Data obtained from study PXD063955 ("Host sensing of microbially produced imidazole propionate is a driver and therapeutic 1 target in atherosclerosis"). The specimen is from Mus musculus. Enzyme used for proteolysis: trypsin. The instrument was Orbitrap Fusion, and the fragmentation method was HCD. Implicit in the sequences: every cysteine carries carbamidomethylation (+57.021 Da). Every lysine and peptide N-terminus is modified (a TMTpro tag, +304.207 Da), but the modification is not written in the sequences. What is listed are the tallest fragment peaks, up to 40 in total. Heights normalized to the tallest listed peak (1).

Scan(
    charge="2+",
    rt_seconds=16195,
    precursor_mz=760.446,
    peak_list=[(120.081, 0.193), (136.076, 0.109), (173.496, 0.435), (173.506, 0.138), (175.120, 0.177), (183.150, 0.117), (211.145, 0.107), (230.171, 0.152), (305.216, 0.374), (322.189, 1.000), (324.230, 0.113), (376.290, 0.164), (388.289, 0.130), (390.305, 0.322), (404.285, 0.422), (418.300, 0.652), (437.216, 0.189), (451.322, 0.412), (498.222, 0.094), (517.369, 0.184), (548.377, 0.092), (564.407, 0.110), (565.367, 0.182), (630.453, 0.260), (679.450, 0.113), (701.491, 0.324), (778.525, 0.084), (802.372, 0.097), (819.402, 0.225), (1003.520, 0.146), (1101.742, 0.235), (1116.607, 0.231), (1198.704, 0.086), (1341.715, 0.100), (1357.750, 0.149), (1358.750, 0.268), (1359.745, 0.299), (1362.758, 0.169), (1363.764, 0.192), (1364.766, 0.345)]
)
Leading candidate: VLLAPLGDDFR
Confidence in the match: very strong
Molecular formula: C64[13C]7H115N15[15N]2O19; Matched intensity: 48%; Bond coverage: 7 of 10; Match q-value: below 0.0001; Order not fixed by the main ion series: P5-D8
Assignments: {"immonium F": 120.081, "y1": 175.120, "PL-28 internal": 183.150, "PL internal": 211.145, "intact tag": 305.216, "y2": 322.189, "a1": 376.290, "b1": 404.285, "y3": 437.216, "PLGDD internal": 498.222, "b2": 517.369, "b3": 630.453, "b4": 701.491, "y7-17": 802.372, "y7": 819.402, "y9": 1003.520, "y10": 1116.607, "b9": 1198.704}